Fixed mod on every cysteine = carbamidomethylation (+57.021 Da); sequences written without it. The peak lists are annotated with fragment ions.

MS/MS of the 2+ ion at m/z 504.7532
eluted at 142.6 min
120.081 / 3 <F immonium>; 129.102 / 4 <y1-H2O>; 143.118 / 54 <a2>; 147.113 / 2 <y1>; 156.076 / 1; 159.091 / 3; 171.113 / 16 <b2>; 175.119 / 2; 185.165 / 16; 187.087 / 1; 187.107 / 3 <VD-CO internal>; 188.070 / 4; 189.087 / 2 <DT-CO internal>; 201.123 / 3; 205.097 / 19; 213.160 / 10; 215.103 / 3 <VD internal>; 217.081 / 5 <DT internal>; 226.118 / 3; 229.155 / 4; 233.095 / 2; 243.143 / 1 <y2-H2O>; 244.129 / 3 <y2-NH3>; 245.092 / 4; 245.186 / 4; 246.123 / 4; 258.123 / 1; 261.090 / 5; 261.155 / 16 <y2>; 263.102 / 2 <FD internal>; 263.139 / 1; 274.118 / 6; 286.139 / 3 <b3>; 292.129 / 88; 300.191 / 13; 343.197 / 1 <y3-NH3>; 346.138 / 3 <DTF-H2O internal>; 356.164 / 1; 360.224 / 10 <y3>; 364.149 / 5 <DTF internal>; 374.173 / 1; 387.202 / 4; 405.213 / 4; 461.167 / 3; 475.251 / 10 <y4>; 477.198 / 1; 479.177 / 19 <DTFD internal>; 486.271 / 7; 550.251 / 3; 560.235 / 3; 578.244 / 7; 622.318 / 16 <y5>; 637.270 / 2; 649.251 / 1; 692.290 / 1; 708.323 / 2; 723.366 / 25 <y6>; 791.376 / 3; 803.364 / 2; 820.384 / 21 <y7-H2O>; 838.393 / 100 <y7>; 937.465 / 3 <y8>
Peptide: AVDTFDVNK (confident, 99%)
Modifications: none
Molecular formula: C44H69N11O16
Monoisotopic mass: 1007.4924 Da
Precursor mass error: -0.5 ppm
Share of listed intensity explained: 58%
Order taken from the database: none

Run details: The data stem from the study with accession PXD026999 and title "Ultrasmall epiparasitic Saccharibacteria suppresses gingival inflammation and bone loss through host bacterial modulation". Sample species: Schaalia odontolytica. The peptides result from digestion with trypsin. Analysis was carried out on Orbitrap Fusion.